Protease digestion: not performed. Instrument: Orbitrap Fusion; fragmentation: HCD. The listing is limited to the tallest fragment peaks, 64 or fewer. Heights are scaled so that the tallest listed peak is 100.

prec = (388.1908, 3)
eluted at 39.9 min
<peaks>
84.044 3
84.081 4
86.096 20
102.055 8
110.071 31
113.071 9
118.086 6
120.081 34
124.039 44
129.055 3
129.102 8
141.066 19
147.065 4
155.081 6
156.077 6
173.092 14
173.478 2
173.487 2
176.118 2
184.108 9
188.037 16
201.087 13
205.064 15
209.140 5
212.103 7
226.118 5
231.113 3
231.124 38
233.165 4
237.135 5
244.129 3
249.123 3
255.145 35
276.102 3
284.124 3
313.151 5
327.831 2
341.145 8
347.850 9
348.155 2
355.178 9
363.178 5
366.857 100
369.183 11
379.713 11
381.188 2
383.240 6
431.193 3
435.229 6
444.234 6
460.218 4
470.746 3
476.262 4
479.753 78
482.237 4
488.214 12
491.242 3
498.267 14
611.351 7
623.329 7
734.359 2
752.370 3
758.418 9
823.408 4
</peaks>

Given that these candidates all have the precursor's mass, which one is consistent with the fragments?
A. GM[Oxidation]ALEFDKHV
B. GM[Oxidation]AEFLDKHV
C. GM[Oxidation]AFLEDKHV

Answer: B
Count of matched b and y ions: 8 for A, 11 for B and 8 for C.

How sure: very strong, 99%
Peak assignments: 118.086 [y1 +V] | 255.145 [y2 +H] | 383.240 [y3 +K] | 498.267 [y4 +D] | 611.351 [y5 +L] | 758.418 [y6 +F] | 379.713 [y6(2+)] | 444.234 [y7(2+) +E] | 479.753 [y8(2+) +A] | 369.183 [y9(3+) +M[Oxidation]] | 205.064 [b2 +GM[Oxidation]] | 276.102 [b3 +A] | 237.135 [y2-H2O] | 435.229 [y7-H2O(2+)] | 470.746 [y8-H2O(2+)] | 141.066 [b2-CH4SO] | 212.103 [b3-CH4SO] | 341.145 [b4-CH4SO] | 488.214 [b5-CH4SO] | 366.857 [p-CH4SO(3+)] | 348.155 [AEF internal] | 381.188 [DKH internal] | 84.044 [immonium E-H2O] | 84.081 [immonium K-NH3] | 86.096 [immonium L/I] | 102.055 [immonium E] | 110.071 [immonium H] | 120.081 [immonium F]